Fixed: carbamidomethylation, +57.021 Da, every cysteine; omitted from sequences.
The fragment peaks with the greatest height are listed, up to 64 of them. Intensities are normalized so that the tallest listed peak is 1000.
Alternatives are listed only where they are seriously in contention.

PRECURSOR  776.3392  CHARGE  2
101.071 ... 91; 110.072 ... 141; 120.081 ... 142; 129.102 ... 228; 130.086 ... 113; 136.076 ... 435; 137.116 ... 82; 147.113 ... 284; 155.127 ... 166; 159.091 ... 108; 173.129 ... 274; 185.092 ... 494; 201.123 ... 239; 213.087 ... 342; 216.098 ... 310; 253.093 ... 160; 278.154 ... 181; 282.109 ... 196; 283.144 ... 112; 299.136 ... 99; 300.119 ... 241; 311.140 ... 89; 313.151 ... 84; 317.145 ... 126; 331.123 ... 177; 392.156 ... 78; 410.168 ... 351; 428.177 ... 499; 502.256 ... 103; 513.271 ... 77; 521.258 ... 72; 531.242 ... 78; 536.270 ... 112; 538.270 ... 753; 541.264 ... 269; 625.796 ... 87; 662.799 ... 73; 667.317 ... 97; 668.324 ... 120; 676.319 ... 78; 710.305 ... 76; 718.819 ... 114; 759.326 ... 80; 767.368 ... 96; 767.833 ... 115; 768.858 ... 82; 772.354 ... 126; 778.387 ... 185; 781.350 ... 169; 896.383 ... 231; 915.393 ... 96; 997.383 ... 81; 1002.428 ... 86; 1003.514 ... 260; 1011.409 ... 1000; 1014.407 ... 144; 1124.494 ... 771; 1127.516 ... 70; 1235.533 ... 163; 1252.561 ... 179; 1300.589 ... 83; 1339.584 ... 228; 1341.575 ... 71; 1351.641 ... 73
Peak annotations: 147.113 y1 +K, 278.154 y2 +M, 538.270 y4 +PY, 667.317 y5 +E, 781.350 y6 +N, 896.383 y7 +N[Deamidated], 1011.409 y8 +D, 1124.494 y9 +I, 1252.561 y10 +Q, 1339.584 y11 +S, 718.819 y12^2 +P, 213.087 b2 +DP, 300.119 b3 +S, 428.177 b4 +Q, 541.264 b5 +I, 1014.407 b9, 129.102 y1-H2O, 130.086 y1-NH3, 1235.533 y10-NH3, 710.305 y12-NH3^2, 282.109 b3-H2O, 410.168 b4-H2O, 997.383 b9-NH3, 185.092 a2, 513.271 a5, 216.098 internal-SQ, 313.151 internal-PSQ, 101.071 Q immonium, 136.076 Y immonium
Peptide matches:
- DPSQIDN[Deamidated]NEPYMK	very likely, 95%
Mods: deamidation on N7
Elemental formula: C65H98N16O26S
Theoretical neutral mass: 1550.6559 Da
Intensity explained: 66%
Cleavages seen: 11 of 12
Source protein: Eukaryotic translation initiation factor 3 subunit I (EIF3I, Q13347)
Organism: Homo sapiens
Measured neutral mass: 1550.664 Da

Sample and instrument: Taxonomy: Homo sapiens. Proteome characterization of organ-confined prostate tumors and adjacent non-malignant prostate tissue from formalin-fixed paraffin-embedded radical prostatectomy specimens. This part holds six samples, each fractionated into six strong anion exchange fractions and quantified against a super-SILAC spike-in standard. The sample: material: prostate tissue, FFPE radical prostatectomy; extract: whole cell protein extract, FASP digest; method: super-SILAC spike-in, SAX fractionation, Q Exactive. Proteins were cut into peptides with trypsin. Tandem mass spectra were obtained by HCD.